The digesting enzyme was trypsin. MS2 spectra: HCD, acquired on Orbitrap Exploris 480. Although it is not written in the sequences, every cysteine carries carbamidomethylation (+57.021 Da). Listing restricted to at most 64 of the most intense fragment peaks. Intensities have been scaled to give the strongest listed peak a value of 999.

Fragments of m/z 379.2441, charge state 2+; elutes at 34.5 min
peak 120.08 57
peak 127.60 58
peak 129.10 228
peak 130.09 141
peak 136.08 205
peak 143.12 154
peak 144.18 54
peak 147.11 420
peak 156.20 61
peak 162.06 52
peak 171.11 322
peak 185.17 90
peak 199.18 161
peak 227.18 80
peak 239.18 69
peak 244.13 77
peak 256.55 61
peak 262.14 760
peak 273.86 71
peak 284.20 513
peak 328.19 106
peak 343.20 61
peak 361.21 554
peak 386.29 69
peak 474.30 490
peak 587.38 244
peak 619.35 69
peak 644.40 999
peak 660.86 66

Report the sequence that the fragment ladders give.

The precursor, m/z 379.2441 with charge state 2+, has neutral mass 756.474 Da.

y series (read from the C-terminus; start 19.018, water plus a proton):
y1 147.11: +128.09 = K
y2 262.14: +115.03 = D
y3 361.21: +99.07 = V
y4 474.30: +113.09 = L/I
y5 587.38: +113.08 = L/I
y6 644.40: +57.02 = G
Intact peptide (MH+) less the final y ion: 113.08 = L/I

From a start of one proton (1.007), the b ions read from the N-terminal end:
b2 171.11: +170.10 = a gap that may be A + V, or G + L/I (this step gives no order)
b3 284.20: +113.09 = L/I

So the match is LGIIVDK, and its mass works out to 756.475 Da. These steps cannot tell L from I.

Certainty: near certain, 99%
Labelled peaks: 147.11 (y1) | 262.14 (y2) | 361.21 (y3) | 474.30 (y4) | 587.38 (y5) | 644.40 (y6) | 171.11 (b2) | 284.20 (b3) | 129.10 (y1-H2O) | 130.09 (y1-NH3) | 244.13 (y2-H2O) | 343.20 (y3-H2O) | 143.12 (a2) | 199.18 (II-CO internal) | 227.18 (II internal) | 328.19 (IVD internal)